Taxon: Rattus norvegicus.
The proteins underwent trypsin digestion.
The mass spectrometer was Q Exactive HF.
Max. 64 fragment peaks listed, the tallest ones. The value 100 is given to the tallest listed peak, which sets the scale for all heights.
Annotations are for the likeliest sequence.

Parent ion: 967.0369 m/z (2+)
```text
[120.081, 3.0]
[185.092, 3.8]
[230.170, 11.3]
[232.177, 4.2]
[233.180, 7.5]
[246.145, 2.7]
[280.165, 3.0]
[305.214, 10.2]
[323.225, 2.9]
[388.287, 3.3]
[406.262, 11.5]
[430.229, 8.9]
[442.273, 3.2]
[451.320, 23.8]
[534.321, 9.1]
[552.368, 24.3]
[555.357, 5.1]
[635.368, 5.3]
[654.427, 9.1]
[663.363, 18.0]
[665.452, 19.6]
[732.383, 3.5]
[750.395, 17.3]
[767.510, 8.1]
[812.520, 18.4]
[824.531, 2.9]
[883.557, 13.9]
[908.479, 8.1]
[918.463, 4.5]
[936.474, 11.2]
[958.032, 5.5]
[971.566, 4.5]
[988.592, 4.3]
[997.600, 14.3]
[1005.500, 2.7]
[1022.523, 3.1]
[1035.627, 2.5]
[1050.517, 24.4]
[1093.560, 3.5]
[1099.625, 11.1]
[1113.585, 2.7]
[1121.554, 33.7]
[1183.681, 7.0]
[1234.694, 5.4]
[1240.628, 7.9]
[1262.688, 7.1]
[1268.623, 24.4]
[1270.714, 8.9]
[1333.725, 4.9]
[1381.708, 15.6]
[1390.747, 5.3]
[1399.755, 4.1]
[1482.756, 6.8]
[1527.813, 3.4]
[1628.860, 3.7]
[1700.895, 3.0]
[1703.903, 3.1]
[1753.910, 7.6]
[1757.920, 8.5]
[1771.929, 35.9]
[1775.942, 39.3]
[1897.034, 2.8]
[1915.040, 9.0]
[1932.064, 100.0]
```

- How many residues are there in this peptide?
  The peptide is 11 residues long.

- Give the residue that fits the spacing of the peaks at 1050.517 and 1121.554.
  Spacing 71.037 -> alanine (A), residue mass 71.037.

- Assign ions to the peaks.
  imm. F = 120.081, intact tag = 305.214, b1 = 406.262, y1 = 451.320, b2 = 534.321, y2 = 552.368, a3 = 635.368, b3 = 663.363, y3 = 665.452, b4-H2O = 732.383, b4 = 750.395, y4 = 812.520, y5 = 883.557, a5 = 908.479, b5-H2O = 918.463, b5 = 936.474, precursor-H2O++ = 958.032, y6 = 997.600, a6 = 1022.523, b6 = 1050.517, a7 = 1093.560, b7 = 1121.554, y7 = 1183.681, a8 = 1240.628, b8 = 1268.623, y8 = 1270.714, b9 = 1381.708, y9 = 1399.755, b10 = 1482.756, y10 = 1527.813

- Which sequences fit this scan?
  [TMTpro]-TQESWNAFLTK[TMTpro]
Match confidence: 99%

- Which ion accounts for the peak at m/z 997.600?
  The ion observed at m/z 997.600 is y6. It represents the last 6 residues (NAFLTK), charge 1+.

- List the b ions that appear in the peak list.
  b1, b2, b3, b4, b5, b6, b7, b8, b9 and b10.